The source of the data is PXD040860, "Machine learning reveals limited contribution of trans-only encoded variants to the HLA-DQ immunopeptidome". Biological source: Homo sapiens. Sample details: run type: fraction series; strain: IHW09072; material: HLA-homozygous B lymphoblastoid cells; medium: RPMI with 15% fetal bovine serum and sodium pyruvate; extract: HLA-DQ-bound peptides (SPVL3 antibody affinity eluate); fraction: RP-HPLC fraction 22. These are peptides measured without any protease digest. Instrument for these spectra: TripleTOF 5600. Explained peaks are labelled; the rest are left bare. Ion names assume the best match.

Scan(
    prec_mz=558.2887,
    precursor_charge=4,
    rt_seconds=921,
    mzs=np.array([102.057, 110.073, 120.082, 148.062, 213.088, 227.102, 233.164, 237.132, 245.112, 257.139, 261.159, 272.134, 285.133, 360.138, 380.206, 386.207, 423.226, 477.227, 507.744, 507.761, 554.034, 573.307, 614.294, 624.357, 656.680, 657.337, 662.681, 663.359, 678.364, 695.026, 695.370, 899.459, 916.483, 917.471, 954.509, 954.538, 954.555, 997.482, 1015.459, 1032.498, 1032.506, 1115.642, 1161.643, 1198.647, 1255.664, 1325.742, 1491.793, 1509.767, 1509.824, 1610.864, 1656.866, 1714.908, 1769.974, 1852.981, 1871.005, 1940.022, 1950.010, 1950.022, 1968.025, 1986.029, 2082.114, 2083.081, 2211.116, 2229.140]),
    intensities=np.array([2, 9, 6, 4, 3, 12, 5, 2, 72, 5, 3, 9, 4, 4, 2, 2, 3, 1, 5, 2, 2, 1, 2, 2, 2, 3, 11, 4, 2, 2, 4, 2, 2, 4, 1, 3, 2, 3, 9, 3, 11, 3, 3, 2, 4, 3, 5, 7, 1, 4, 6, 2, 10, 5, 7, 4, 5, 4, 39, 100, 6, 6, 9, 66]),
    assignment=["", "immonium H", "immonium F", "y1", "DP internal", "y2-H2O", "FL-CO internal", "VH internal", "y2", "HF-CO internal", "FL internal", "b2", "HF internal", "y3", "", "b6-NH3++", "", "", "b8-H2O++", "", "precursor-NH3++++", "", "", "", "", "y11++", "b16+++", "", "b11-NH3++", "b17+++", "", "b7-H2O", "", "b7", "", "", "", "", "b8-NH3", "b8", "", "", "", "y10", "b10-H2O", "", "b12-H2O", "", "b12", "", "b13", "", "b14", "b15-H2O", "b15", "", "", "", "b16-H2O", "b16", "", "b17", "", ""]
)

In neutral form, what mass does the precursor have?
Take the m/z, subtract 1.00728, multiply what remains by 4, and you get 2229.126 Da.

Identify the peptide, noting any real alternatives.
{"RDRGRFEDLKVHFLTDPE": 0.99}

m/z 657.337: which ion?
The peak at m/z 657.337 comes from y11++, that is, the last 11 residues (DLKVHFLTDPE), charge 2+.